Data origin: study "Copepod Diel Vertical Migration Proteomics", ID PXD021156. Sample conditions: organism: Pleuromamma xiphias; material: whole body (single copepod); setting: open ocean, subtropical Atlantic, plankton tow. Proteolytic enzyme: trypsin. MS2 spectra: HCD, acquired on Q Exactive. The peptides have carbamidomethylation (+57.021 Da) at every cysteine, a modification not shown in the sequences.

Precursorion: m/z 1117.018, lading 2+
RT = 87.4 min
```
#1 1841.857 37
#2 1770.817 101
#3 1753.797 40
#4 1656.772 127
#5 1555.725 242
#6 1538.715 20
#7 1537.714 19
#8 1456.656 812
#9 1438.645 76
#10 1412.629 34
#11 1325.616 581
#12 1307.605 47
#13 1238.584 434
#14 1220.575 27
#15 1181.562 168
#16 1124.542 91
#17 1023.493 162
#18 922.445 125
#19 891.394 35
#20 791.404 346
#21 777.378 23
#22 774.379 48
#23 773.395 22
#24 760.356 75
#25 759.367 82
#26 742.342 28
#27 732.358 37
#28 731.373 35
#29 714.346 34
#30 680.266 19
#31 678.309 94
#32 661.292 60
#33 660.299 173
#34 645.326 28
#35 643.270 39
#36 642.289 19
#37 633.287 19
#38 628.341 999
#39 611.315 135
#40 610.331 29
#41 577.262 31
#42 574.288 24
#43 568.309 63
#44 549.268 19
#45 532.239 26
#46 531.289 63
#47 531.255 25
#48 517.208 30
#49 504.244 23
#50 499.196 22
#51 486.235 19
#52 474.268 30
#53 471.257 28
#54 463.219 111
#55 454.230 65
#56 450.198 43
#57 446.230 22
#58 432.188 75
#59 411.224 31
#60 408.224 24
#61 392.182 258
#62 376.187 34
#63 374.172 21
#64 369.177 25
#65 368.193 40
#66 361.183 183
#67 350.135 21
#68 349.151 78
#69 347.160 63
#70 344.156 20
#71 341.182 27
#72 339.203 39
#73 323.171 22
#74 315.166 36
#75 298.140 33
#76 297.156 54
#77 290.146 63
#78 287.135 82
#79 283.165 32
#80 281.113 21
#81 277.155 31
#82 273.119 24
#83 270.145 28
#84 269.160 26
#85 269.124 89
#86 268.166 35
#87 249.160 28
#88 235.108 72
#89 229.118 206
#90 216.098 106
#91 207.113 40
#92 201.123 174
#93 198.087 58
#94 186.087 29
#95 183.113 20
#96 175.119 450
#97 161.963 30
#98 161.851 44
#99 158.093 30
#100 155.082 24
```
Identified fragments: 155.08 int PG | 158.09 y1-NH3 | 175.12 y1 | 186.09 int AN | 198.09 int NT-H2O | 201.12 a2 | 207.11 int YA-CO | 216.10 int NT | 229.12 b2 | 235.11 int YA | 249.16 int LY-CO | 268.17 int PGI | 269.12 int ANT-H2O | 273.12 y2-NH3 | 277.16 int LY | 287.14 int ANT | 290.15 y2 | 297.16 int NTV-H2O | 315.17 int NTV | 339.20 int PGIA | 344.16 y3-NH3 | 349.15 int YAN | 361.18 y3 | 374.17 b3-H2O | 392.18 b3 | 450.20 int YANT | 454.23 int PGIAD | 463.22 b4 | 474.27 y4 | 531.29 y5 | 549.27 a5 | 577.26 b5 | 610.33 y6-H2O | 611.32 y6-NH3 | 628.34 y6 | 660.30 b6-H2O | 678.31 b6 | 759.37 b7-H2O | 760.36 b7-NH3 | 773.40 y7-H2O | 774.38 y7-NH3 | 777.38 b7 | 791.40 y7 | 891.39 b8-NH3 | 922.45 y8 | 1023.49 y9 | 1124.54 y10 | 1181.56 y11 | 1220.58 y12-H2O | 1238.58 y12 | 1307.61 y13-H2O | 1325.62 y13 | 1438.65 y14-H2O | 1456.66 y14 | 1537.71 y15-H2O | 1538.72 y15-H2O isotope | 1555.73 y15 | 1656.77 y16 | 1753.80 y17-NH3 | 1770.82 y17 | 1841.86 y18
Suggested sequence: DLYANTVMSGGTTMYPGIADR
Match probability: 99%
Modified residues: none
Calculated monoisotopic mass: 2232.0191 Da
Explained intensity: 86%
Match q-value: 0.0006